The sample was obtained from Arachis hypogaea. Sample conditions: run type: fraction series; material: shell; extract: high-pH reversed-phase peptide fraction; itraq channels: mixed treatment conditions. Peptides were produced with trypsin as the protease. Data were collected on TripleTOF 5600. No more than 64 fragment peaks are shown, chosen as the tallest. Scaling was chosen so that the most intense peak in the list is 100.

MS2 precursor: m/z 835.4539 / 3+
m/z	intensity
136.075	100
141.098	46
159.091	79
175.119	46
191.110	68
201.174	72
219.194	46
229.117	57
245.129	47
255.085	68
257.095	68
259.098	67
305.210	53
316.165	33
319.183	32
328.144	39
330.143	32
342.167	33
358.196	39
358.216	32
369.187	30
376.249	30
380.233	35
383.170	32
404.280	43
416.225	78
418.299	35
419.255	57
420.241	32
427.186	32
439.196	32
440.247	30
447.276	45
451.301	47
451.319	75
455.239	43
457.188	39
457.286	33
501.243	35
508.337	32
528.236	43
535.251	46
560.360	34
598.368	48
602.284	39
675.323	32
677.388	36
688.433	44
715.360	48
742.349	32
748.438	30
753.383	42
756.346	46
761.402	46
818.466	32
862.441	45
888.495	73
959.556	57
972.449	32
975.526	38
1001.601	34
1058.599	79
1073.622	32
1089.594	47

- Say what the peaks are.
  175.119 = y1 +R, 416.225 = y4 +GSP, 602.284 = y6 +AN(deam), 715.360 = y7 +I, 358.196 = y7++, 862.441 = y8 +F, 376.249 = b1 +(itraq8)-A, 560.360 = b3 +AI, 688.433 = b5 +GA, 888.495 = b7 +AE, 959.556 = b8 +A, 1058.599 = b9 +V, 305.210 = cleaved tag

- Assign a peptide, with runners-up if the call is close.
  {"(itraq8)-AAIGAAEAVPFLVQFIAN(deam)GSPR": "98%"}

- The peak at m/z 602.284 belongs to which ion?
  The annotation at m/z 602.284 is y6, which stands for the last 6 residues (ANGSPR), charge 1+.

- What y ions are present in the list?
  y1, y4, y6, y7 and y8.

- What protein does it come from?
  U-box domain-containing protein 12 (Ahy_B03g068392, A0A445A9K3), residues 580 to 601; it is shared, with other genes numbering 1.

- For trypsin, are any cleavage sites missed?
  No missed cleavages.